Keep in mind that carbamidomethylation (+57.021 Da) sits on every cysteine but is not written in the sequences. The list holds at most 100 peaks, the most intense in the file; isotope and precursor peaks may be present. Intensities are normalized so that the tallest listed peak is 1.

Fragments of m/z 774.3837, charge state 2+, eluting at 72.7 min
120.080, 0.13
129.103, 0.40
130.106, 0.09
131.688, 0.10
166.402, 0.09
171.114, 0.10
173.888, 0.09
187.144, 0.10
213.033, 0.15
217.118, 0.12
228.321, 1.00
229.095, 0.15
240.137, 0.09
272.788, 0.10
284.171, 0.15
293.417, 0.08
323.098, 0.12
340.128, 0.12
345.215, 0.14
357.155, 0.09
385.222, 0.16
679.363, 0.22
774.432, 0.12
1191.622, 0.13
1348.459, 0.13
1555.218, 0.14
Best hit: NNQNGLDIFFTHK
P(correct): 0.90
Modifications: none
Monoisotopic mass: 1546.7528 Da
Error: +0.0 ppm
Matched intensity: 38%
Backbone bonds with an ion: 5 of 12
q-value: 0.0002
Protein: Lipoprotein (NCTC10529_01511, A0AAX2J5E4)
Protein positions: 173-185
Measured neutral mass: 1546.753 Da
Order not fixed by the main ion series: N4-I8, H12-K13
Labelled peaks:
m/z 120.080: immonium F
m/z 129.103: y1-H2O
m/z 130.106: y1-H2O isotope
m/z 229.095: b2
m/z 284.171: y2
m/z 340.128: b3-NH3
m/z 357.155: b3
m/z 385.222: y3
m/z 679.363: y5
m/z 1191.622: y10

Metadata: Species sampled: Kingella kingae PYKK081. Proteomic identification of proteins in purified type IV pili from wild-type Kingella kingae strain KK03, used to find the minor pilins that make up the pilus. A single pilus preparation was analysed; the rest of the study used genetics, adherence, motility and transformation assays. Conditions of this sample: strain: KK03; genotype: wild type; material: purified type IV pili; medium: chocolate agar. The proteins had been digested by trypsin. These spectra were measured on Orbitrap Exploris 480.